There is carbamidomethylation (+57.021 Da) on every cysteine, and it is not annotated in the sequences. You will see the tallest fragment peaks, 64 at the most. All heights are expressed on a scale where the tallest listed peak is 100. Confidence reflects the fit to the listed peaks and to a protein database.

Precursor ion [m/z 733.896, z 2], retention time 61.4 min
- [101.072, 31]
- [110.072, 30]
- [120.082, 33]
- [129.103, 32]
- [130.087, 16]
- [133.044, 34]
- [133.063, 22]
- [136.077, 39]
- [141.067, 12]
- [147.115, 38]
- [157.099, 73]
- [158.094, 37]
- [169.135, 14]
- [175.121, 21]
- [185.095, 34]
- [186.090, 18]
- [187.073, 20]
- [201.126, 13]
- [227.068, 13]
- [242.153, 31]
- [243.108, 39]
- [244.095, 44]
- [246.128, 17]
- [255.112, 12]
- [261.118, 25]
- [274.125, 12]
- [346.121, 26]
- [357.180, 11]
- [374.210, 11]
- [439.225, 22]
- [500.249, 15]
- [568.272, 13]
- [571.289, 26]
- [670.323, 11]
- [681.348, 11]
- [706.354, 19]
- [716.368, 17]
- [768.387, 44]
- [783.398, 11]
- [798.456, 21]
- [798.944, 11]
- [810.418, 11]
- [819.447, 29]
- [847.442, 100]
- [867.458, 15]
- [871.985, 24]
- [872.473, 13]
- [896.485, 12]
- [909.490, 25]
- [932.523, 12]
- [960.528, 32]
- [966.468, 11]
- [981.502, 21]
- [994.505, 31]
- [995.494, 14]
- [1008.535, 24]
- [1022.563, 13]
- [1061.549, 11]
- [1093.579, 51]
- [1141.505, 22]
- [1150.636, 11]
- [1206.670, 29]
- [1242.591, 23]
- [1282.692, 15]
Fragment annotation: 133.063 is y1, 261.118 is y2, 374.210 is y3, 1282.692 is y11, 185.095 is b2, 847.442 is b8, 994.505 is b9, 1093.579 is b10, 1206.670 is b11, 244.095 is y2-17, 357.180 is y3-17, 157.099 is a2, 819.447 is a8, 101.072 is imm Q, 110.072 is imm H, 120.082 is imm F
Best match: SPPVLSHEFVLQN 0.99
Chemical formula: C67H103N17O20 | Calculated monoisotopic mass: 1465.7565 Da | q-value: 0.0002 | Species: Homo sapiens

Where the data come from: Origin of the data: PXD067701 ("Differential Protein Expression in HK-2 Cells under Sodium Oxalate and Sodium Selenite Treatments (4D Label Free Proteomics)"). The origin of the sample is Homo sapiens. Sample details: strain: HK-2; material: cells. The digestion used trypsin. Which instrument and fragmentation? Q Exactive and HCD.